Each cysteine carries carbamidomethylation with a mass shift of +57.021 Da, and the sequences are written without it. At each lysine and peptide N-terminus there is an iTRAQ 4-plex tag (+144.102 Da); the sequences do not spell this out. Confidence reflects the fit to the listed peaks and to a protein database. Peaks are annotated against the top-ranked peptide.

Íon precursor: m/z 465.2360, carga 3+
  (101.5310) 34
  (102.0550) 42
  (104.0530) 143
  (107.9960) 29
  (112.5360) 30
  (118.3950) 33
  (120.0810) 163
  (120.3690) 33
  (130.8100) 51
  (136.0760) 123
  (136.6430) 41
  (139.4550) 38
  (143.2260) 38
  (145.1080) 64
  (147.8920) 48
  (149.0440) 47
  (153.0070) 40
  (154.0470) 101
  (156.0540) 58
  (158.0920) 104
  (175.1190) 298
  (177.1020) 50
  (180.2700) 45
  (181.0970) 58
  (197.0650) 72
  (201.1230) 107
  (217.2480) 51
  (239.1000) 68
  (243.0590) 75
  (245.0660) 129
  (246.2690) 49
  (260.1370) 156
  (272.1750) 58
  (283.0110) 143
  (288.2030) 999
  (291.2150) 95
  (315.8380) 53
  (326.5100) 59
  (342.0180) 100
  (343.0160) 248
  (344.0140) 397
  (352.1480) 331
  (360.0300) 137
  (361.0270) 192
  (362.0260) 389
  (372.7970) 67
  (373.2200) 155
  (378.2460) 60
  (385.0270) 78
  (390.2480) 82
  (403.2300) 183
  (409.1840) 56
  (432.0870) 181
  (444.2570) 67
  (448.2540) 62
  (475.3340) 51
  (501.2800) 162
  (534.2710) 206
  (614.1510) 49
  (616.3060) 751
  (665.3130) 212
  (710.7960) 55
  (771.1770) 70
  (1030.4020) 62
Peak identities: y2 (288.2030), b4 (616.3060), y1 (175.1190), y5 (665.3130), y4 (534.2710), y3 (403.2300), b3 (501.2800), b1 (260.1370), b2 (373.2200), Imm-M (104.0530), y1-NH3 (158.0920), tag ion (145.1080)
Candidates, best first:
1. DLQDLMMDLR (0.99)
PTMs: only the fixed ones
Calculated monoisotopic mass: 1392.6863 Da
Intensity explained: 42%
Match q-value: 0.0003
Source protein: Mitochondrial potassium channel (Ccdc51, Q3URS9)
Location: 258-267
Protein's organism: Mus musculus
Observed mass: 1392.686 Da
Residues the ladder does not order: none

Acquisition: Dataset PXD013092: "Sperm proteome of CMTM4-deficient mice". Sample source (organism): Mus musculus. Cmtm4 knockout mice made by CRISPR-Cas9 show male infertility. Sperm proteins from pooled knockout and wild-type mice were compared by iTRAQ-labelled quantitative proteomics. The enzyme used for digestion was trypsin. For these measurements the instrument was Q Exactive.